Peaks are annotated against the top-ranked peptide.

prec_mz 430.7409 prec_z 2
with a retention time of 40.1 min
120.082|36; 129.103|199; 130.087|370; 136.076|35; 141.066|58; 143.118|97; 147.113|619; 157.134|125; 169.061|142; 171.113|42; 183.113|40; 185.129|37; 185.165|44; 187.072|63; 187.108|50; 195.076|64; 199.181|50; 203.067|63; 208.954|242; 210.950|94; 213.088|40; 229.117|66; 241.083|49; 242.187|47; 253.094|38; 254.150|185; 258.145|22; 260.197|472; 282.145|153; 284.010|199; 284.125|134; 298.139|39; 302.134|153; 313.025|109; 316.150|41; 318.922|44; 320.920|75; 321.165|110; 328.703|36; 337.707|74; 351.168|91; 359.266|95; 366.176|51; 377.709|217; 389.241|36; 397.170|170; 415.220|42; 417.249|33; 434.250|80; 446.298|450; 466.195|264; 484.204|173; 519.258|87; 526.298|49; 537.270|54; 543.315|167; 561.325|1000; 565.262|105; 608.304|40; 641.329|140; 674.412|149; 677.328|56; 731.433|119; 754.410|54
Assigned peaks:
* 147.113 = y1 +K
* 260.197 = y2 +I
* 359.266 = y3 +V
* 446.298 = y4 +S
* 561.325 = y5 +N[Deamidated]
* 674.412 = y6 +L
* 337.707 = y6²⁺
* 731.433 = y7 +G
* 187.072 = b2 +EG
* 129.103 = y1-H2O
* 130.087 = y1-NH3
* 242.187 = y2-H2O
* 543.315 = y5-H2O
* 328.703 = y6-H2O²⁺
* 169.061 = b2-H2O
* 282.145 = b3-H2O
* 397.170 = b4-H2O
* 484.204 = b5-H2O
* 143.118 = int. GL-CO
* 171.113 = int. GL
* 187.108 = int. SV
* 203.067 = int. N[Deamidated]S
* 229.117 = int. LN[Deamidated]
* 284.125 = int. N[Deamidated]SV-H2O
* 298.139 = int. LN[Deamidated]S-H2O
* 302.134 = int. N[Deamidated]SV
* 316.150 = int. LN[Deamidated]S
* 415.220 = int. LN[Deamidated]SV
Best hit: EGLN[Deamidated]SVIK 0.99
Calculated monoisotopic mass: 859.4651 Da
Precursor mass error: +2.5 ppm
Share of listed intensity explained: 63%
Bond coverage: 7 of 7
Protein match: Tropomodulin-1 (TMOD1, P28289)

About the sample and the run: Biological source: Homo sapiens. Digestion enzyme: trypsin. The technique used to fragment the peptides was HCD.